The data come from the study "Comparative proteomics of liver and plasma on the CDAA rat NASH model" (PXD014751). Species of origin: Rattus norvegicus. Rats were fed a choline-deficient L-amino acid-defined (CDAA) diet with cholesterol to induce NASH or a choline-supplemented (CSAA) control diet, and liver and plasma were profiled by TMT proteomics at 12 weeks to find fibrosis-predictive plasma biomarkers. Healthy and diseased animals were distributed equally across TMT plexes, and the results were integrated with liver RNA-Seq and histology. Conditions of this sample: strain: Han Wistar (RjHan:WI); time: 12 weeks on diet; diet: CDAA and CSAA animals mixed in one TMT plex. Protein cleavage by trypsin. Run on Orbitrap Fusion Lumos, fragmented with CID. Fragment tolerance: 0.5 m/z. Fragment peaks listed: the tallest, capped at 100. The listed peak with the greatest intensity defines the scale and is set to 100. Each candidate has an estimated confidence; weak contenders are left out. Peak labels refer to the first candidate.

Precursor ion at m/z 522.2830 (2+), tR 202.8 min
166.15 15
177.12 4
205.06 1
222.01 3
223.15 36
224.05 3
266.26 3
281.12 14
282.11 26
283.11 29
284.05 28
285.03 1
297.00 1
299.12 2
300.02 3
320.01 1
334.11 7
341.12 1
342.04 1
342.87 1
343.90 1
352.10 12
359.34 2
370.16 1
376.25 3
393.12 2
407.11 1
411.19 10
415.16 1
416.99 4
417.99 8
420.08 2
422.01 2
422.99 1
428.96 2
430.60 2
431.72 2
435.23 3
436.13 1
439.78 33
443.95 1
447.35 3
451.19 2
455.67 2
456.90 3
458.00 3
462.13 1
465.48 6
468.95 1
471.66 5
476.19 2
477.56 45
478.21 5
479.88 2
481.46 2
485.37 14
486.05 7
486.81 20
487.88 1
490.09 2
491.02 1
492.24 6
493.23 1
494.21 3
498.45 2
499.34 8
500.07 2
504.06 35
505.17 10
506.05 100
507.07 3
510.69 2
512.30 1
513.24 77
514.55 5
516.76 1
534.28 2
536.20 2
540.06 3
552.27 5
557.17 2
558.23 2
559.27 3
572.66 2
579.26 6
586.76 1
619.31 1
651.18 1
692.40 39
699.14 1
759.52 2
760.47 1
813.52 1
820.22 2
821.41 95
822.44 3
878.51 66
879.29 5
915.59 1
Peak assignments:
mz,ion
166.15,y1 +F
223.15,y2 +G
352.10,y3 +E
552.27,y5 +SL
393.12,b1 +[+229.1629]-Y
492.24,b2 +V
579.26,b3 +S
692.40,b4 +L
821.41,b5 +E
878.51,b6 +G
334.11,y3-H2O
513.24,prec-H2O++
493.23,b2 13C
822.44,b5 13C
Likeliest peptide: [+229.1629]-YVSLEGF - 99%
Mods: a TMT 6/10/11-plex tag on the N-terminus
Elemental formula: C47[13C]4H75N8[15N]O14
Calculated mass: 1042.5538 Da
Backbone bonds with an ion: 6 of 6
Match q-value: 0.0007